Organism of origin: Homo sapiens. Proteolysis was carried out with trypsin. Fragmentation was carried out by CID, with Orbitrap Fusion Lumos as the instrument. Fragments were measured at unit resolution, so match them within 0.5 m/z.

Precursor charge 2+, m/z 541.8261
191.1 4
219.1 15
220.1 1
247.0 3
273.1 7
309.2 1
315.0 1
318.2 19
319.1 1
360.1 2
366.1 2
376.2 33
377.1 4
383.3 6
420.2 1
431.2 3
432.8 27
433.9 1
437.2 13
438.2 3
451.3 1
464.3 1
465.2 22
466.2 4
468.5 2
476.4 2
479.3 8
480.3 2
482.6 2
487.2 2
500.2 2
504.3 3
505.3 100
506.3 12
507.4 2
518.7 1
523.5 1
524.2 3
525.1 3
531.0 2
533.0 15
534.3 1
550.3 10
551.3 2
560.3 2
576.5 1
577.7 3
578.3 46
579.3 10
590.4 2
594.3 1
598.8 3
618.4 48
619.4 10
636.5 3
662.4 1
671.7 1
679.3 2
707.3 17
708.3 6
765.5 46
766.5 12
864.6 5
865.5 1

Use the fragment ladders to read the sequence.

Neutral precursor mass: 1081.638 Da, from m/z 541.8261 at charge 2+.

y fragments, read from the C-terminus, starting with one water and one proton (19.018):
y1 376.2: +357.2 = K(+229.16)
y2 505.3: +129.1 = E
y3 618.4: +113.1 = L/I
y4 765.5: +147.1 = F
y5 864.6: +99.1 = V
From the end of the y ladder to the whole peptide (MH+): 218.0 = possibly A + F, or A + M(+15.99), or M + S

b series from the N-terminal end, starting value H+ (1.007):
b2 219.1: +218.1 = possibly A + F, or A + M(+15.99), or M + S
b3 318.2: +99.1 = V
b4 465.2: +147.0 = F
b5 578.3: +113.1 = L/I
b6 707.3: +129.0 = E
Remaining mass between the last b ion and MH+ - H2O: 357.3 = K(+229.16)

These steps get as far as <218.1>VFLEK[TMT6plex], leaving the gaps open. Mass does not tell L from I, so L stands for either.

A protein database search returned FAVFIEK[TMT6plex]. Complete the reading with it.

Gap 218.1 -> FA (218.106)
Whole peptide: calculated 1081.637 Da, measured 1081.638.

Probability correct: 99%
Peaks accounted for:
191.1 → a2
219.1 → b2
318.2 → b3
376.2 → y1
377.1 → y1 isotope
383.3 → y4++
432.8 → y5++
437.2 → a4
465.2 → b4
466.2 → b4 isotope
487.2 → y2-H2O
505.3 → y2
506.3 → y2 isotope
533.0 → precursor-H2O++
578.3 → b5
579.3 → b5 isotope
618.4 → y3
619.4 → y3 isotope
679.3 → a6
707.3 → b6
708.3 → b6 isotope
765.5 → y4
766.5 → y4 isotope
864.6 → y5
865.5 → y5 isotope